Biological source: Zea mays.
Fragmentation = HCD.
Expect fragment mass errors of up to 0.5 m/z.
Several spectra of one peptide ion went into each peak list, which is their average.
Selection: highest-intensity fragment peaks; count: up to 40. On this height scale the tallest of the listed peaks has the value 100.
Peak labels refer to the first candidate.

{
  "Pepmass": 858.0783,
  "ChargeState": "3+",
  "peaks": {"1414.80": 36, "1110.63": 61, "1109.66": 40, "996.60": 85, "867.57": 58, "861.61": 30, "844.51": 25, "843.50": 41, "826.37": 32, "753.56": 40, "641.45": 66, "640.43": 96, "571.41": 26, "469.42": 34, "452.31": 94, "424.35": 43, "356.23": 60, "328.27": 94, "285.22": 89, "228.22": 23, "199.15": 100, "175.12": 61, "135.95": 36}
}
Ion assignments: b3 285.22; a4 328.27; b4 356.23; y4 452.31; b5 469.42; y16-H2O+++ 571.41; y6 640.43; y7 753.56; b8 843.50; b8 isotope 844.51; y8 867.57; y9 996.60; y10 1109.66; y13 1414.80
Interpretation: LGNALMQDPAM(+15.99)SSMLENLTSPAHK
Confidence in the match: 65%
Other candidates: LGNALMQDPAMSSM(+15.99)LENLTSPAHK - 10%; LGNALM(+15.99)QDPAMSSMLENLTSPAHK - 10%